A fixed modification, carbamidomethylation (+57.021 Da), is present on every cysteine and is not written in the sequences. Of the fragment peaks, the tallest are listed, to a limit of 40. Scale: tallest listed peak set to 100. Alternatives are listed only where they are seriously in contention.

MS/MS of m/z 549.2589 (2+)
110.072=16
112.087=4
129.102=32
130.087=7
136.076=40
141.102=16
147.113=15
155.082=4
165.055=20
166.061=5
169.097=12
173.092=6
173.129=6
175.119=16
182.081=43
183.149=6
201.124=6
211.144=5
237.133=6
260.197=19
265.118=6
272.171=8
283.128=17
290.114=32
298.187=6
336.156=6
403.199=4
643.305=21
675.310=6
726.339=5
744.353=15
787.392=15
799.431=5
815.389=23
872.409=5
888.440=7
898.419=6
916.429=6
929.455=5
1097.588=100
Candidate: LREEDTATY
Probability correct: 99%
Mods: none
Formula: C46H72N12O19
Theoretical neutral mass: 1096.5037 Da
Mass error: -0.4 ppm
Matched intensity: 37%
Cleavages seen: 4 of 8
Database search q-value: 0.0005
Observed mass: 1096.503 Da
Peptide ends: one end was not made by the enzyme
Residues whose order the peaks leave open: L1-D5
What each peak is: 112.087: immonium R-NH3 | 136.076: immonium Y | 182.081: y1 | 265.118: y2-H2O | 283.128: y2 | 336.156: y3-H2O | 643.305: b5 | 726.339: b6-H2O | 744.353: b6 | 787.392: a7 | 815.389: b7 | 888.440: a8 | 898.419: b8-H2O | 916.429: b8

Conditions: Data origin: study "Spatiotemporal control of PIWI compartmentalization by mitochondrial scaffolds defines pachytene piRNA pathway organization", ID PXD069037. The biological material was derived from Mus musculus. Cleaved with trypsin. Spectrometer: Q Exactive. Fragment peaks have been charge-reduced to 1+ wherever their charge could be determined.